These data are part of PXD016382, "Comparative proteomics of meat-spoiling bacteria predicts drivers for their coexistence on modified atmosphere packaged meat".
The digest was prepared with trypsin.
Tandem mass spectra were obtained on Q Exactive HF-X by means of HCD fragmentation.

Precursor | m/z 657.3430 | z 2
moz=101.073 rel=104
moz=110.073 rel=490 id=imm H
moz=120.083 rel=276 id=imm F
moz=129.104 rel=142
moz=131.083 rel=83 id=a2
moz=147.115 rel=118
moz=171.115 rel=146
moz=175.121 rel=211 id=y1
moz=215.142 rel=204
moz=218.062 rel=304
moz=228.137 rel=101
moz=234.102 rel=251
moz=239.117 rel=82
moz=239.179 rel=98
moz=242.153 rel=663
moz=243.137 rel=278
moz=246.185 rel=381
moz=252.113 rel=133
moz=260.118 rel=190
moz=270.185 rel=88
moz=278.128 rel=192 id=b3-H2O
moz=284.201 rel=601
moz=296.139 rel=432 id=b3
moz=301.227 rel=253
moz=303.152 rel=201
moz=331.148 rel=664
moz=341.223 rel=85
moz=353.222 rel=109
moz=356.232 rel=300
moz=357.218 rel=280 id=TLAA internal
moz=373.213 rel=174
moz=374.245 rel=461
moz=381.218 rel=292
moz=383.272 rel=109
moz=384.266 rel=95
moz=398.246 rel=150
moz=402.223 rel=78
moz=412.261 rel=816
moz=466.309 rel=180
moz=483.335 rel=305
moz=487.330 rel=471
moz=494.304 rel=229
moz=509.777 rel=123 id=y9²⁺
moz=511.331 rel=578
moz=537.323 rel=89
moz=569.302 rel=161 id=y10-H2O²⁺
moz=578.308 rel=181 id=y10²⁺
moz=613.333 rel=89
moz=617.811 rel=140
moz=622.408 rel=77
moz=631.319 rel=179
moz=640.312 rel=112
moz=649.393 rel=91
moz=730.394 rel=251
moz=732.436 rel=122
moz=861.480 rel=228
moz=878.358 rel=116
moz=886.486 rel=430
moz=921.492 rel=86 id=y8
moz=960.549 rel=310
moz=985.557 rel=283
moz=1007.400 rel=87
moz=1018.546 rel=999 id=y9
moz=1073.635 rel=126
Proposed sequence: GTHPENTLAAFR - 90%
PTMs: none; Calculated monoisotopic mass: 1312.6524 Da; Mass error: +14.5 ppm; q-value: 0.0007; Residues the ladder does not order: G1-T2, E5-F11